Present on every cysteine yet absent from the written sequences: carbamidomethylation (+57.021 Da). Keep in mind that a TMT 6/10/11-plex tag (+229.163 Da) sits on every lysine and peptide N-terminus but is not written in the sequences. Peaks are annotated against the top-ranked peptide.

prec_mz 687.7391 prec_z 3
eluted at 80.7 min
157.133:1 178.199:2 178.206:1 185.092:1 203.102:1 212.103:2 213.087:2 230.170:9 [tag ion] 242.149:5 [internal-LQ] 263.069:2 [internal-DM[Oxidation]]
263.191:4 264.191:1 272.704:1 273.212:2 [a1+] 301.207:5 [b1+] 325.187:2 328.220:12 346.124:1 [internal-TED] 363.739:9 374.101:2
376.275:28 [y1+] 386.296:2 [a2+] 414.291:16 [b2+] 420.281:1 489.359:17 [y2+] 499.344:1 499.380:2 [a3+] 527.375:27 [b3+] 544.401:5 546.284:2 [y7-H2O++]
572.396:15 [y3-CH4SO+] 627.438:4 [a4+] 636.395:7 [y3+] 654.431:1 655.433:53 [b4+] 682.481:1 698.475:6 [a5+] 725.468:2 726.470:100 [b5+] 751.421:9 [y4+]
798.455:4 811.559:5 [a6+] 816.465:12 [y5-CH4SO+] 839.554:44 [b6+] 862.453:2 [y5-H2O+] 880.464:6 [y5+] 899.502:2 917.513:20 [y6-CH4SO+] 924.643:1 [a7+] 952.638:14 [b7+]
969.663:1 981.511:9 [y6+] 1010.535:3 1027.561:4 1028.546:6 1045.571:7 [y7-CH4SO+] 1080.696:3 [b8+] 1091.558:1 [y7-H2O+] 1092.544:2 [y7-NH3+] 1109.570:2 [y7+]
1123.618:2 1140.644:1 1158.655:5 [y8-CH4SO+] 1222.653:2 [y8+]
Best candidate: ALLQAILQTEDM[Oxidation]LK [0.99]
Molecular formula: C86[13C]8H163N19[15N]2O27S
Mass error: -0.1 ppm
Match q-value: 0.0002
Protein: Desmoplakin (Dsp, E9Q557)
Protein positions: 784-797
Organism: Mus musculus
Residues whose order the peaks leave open: none

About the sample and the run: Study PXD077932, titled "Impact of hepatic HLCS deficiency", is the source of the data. Organism: Mus musculus. The sample: run type: fraction series; material: liver; genotype: Hlcs floxed; time: 24 h fasted; tmt mix: eGFP-injected control and iCre-injected Hlcs liver knockout; fraction: 24. Protease for the digest: trypsin. Mass spectrometer Orbitrap Fusion Lumos, fragmentation HCD.